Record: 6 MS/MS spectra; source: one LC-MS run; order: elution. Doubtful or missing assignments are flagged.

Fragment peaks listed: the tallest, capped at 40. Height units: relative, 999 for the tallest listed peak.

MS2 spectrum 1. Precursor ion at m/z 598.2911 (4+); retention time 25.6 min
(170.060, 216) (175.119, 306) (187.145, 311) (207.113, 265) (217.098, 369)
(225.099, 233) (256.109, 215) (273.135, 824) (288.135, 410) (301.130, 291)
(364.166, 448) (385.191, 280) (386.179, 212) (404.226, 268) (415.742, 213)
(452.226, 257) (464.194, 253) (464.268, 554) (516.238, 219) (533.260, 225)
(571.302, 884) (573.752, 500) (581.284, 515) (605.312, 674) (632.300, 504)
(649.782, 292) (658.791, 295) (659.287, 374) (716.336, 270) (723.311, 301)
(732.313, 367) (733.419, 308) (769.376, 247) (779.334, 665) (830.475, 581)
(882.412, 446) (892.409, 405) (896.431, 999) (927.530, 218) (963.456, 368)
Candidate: NRDFVHFDDTSEPPTETVRK (fairly confident)
Theoretical neutral mass: 2389.1299 Da
Observed mass: 2389.135 Da
Residues whose order the peaks leave open: N1-D3, F4-H6, F7-D8, T10-E12, T15-K20
Explained peaks:
y6 733.419
y7 830.475
y7 2+ 415.742
y8 927.530
y8 2+ 464.268
b3 386.179
b6 769.376
b6 2+ 385.191
b8 2+ 516.238
b9 2+ 573.752
b12 2+ 732.313
b11-H2O 2+ 658.791
b11-NH3 2+ 659.287
b12-H2O 2+ 723.311

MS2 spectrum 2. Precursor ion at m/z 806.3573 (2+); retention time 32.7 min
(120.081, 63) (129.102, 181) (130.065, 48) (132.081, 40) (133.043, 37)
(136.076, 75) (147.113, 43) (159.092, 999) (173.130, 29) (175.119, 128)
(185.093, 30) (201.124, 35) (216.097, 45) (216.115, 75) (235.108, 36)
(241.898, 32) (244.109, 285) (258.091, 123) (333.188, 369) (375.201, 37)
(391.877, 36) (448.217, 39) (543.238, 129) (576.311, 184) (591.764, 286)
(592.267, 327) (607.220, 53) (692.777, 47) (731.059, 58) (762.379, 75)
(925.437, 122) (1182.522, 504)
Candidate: GWWPC(cam)YADKDGTR (confident)
Theoretical neutral mass: 1610.6936 Da
Observed mass: 1610.700 Da
Residues whose order the peaks leave open: G1-W2, A7-D8, G11-T12
Explained peaks:
y1 175.119
y3 333.188
y4 448.217
y5 576.311
y7 762.379
y8 925.437
y9 2+ 543.238
y10 1182.522
y10 2+ 591.764
b2 244.109
a2 216.115
int(YA) 235.108
int(PC(cam)) 258.091
int(PC(cam)YAD) 607.220
C(cam) immonium 133.043
Y immonium 136.076
W immonium 159.092
y10 2+ isotope 592.267

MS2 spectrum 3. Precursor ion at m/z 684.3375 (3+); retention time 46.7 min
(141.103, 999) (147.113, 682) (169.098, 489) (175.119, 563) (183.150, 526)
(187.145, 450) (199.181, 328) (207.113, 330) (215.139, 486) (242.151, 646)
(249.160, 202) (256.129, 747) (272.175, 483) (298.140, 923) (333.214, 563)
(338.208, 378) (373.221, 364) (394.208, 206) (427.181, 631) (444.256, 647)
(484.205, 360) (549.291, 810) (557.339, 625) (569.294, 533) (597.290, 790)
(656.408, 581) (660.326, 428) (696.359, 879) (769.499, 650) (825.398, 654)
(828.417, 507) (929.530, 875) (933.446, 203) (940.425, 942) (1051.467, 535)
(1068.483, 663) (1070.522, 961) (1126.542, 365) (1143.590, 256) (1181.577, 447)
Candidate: SSVPAEEGLIQDEFSESVK (fairly confident)
Theoretical neutral mass: 2049.9742 Da
Observed mass: 2049.991 Da
Residues whose order the peaks leave open: S1-L9, S15-E16, S17-V18
Explained peaks:
y1 147.113
y3 333.214
y5 549.291
y6 696.359
y7 825.398
y8 940.425
y9 1068.483
y10 1181.577
y9-NH3 1051.467
b3-H2O 256.129
int(PAE) 298.140
int(PAEE) 427.181
int(PAEEG) 484.205
int(PAEEGL) 597.290

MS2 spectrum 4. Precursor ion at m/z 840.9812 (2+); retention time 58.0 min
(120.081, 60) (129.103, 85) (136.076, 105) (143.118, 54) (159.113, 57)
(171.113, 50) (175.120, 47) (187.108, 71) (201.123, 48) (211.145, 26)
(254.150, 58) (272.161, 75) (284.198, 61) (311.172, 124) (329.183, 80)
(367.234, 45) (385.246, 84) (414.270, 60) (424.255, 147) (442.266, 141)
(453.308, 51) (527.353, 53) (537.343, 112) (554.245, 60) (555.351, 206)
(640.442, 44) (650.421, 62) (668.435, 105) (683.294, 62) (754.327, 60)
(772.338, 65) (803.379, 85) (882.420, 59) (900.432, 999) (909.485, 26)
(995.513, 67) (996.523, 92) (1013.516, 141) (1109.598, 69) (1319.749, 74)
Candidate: QVITLLMDEQLLHK (tentative) / QVTILLMDEQLLHK (doubtful)
The peaks leave doubt about the order of one residue pair.
Observed mass: 1679.948 Da
Explained peaks (best match):
y8 1013.516
b4 442.266
b5 555.351
b6 668.435
y1-H2O 129.103
y8-H2O 995.513
b4-H2O 424.255
b5-H2O 537.343
b6-H2O 650.421
a4 414.270
a5 527.353
a6 640.442

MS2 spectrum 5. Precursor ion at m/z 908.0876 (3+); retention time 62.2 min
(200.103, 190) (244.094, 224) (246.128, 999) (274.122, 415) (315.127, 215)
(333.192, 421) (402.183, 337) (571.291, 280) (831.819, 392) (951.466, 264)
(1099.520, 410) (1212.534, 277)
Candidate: C(cam)IQPLSDWVVAQDC(cam)SGTNNMLWK (tentative)
Observed mass: 2721.241 Da
Explained peaks:
y2 333.192
b2 274.122
b3 402.183
b9 1099.520
a2 246.128
int(AQ) 200.103
int(QD) 244.094
int(AQD) 315.127

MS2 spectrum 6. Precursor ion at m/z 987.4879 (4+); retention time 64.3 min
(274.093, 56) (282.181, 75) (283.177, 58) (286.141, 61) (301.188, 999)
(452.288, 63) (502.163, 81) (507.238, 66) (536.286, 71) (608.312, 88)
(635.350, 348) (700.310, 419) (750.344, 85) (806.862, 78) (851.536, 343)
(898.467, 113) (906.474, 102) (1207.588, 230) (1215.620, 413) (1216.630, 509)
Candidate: GDILHVISQEDPNWWQAYREGDEDNQPLAGLVPGK (tentative)
Observed mass: 3945.922 Da
Explained peaks:
y3 301.188
y9 851.536
b3 286.141
b5 536.286
b6 635.350
b11 1207.588
y3-H2O 283.177
int(PLA) 282.181
int(PLAGL) 452.288

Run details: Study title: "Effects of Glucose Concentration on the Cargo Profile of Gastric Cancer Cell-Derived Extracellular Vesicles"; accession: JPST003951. Derived from Mus musculus. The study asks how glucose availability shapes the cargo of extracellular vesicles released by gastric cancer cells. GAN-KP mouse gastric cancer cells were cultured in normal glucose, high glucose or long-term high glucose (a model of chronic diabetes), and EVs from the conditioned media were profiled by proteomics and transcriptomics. Cleavage enzyme: trypsin. Data were collected on Q Exactive.